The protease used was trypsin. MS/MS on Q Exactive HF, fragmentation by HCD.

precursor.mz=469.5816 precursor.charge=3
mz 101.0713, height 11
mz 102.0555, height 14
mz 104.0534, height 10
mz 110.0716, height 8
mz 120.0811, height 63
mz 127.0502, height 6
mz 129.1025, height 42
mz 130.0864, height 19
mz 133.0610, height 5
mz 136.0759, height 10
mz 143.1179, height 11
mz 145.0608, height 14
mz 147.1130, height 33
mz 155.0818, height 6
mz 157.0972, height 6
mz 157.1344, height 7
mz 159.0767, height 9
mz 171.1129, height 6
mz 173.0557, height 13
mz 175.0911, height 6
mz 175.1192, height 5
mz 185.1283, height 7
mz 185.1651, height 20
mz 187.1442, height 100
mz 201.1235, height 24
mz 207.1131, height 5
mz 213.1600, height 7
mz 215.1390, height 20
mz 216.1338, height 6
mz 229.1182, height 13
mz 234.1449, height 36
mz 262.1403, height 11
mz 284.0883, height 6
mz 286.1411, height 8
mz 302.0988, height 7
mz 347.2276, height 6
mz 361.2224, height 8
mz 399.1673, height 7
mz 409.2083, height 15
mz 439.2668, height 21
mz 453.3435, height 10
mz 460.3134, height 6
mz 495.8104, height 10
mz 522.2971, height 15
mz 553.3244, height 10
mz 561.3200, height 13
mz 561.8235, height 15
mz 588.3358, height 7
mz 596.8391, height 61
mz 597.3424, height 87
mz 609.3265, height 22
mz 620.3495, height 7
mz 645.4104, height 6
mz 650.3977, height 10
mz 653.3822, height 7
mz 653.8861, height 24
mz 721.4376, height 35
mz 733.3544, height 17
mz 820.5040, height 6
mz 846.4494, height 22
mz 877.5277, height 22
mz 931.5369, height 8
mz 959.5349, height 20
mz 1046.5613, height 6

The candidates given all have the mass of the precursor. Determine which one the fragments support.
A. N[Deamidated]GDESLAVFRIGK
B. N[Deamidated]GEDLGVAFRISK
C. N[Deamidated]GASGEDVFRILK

Option: B; peptide: N[Deamidated]GEDLGVAFRISK. Per candidate, the matched b and y ions number 3 for A, 13 for B and 3 for C.

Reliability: 0.98
Peak annotations: 102.06 imm(E), 120.08 imm(F), 129.10 y1-H2O, 130.09 y1-NH3, 145.06 a2, 147.11 y1, 173.06 b2, 216.13 y2-H2O, 234.14 y2, 284.09 b3-H2O, 286.14 internal DLG, 302.10 b3, 347.23 y3, 361.22 y6(2+), 439.27 y8(2+), 495.81 y9(2+), 553.32 y10(2+), 609.33 y11-NH3(2+), 650.40 y5, 721.44 y6, 820.50 y7, 877.53 y8